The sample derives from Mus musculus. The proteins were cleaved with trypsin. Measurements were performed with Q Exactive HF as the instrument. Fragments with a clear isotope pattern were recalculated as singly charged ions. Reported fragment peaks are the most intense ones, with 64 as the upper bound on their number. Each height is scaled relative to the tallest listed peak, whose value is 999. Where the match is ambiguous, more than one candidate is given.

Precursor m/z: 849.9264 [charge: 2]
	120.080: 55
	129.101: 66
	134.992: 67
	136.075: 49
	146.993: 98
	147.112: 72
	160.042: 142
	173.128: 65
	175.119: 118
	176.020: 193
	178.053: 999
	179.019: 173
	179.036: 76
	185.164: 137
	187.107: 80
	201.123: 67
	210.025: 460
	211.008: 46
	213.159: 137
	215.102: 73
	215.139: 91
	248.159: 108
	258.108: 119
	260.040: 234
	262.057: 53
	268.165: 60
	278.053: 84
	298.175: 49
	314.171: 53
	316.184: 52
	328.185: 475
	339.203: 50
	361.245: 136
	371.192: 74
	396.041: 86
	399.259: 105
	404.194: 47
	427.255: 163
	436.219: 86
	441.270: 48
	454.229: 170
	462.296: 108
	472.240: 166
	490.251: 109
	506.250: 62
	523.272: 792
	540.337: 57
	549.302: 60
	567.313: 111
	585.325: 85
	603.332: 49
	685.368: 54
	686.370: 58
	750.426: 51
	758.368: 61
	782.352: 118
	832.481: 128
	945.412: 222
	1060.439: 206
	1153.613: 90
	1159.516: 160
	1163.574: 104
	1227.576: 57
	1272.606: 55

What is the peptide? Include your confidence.
LVDVLVDYGSDPNHR - secure

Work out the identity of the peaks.
175.119	y1
523.272	y4
782.352	y7
945.412	y8
1060.439	y9
1159.516	y10
1272.606	y11
213.159	b2
328.185	b3
427.255	b4
540.337	b5
506.250	y4-NH3
185.164	a2
399.259	a4
314.171	int VDV
136.075	immonium Y

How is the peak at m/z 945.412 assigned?
At m/z 945.412 the ion is y8, which denotes the last 8 residues (YGSDPNHR), charge 1+.

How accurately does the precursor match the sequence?
Taking 849.9259 as the calculated m/z, the error equals +0.6 ppm.

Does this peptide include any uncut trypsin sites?
Zero.